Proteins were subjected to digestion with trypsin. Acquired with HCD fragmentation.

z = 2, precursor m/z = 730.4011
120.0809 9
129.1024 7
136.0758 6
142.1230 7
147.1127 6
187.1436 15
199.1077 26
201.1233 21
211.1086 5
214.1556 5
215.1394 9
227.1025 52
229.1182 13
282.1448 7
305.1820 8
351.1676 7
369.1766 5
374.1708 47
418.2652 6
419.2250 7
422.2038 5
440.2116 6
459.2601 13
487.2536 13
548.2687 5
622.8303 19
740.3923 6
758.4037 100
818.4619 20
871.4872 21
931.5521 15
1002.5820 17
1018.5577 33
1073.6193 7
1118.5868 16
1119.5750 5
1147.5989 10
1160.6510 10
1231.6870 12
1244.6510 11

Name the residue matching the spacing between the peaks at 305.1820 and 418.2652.
Gap 113.0832: leucine or isoleucine (L/I), residue mass 113.0841.

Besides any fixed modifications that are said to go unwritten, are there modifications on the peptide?
None to report.

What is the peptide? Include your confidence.
EVASAALSELALGTK
How sure: 99%

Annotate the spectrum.
129.1024 = y1-18 | 147.1127 = y1 | 201.1233 = a2 | 211.1086 = b2-18 | 229.1182 = b2 | 282.1448 = b3-18 | 305.1820 = y3 | 369.1766 = b4-18 | 418.2652 = y4 | 440.2116 = b5-18 | 818.4619 = y8 | 931.5521 = y9 | 1002.5820 = y10 | 1073.6193 = y11 | 1160.6510 = y12 | 1231.6870 = y13

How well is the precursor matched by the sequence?
The calculated m/z is 730.4038, so the error is -3.6 ppm.

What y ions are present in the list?
y1, y3, y4, y8, y9, y10, y11, y12 and y13.

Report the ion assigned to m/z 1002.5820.
m/z 1002.5820 represents y10, namely the last 10 residues (ALSELALGTK), charge 1+.

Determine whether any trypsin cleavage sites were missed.
No missed cleavages.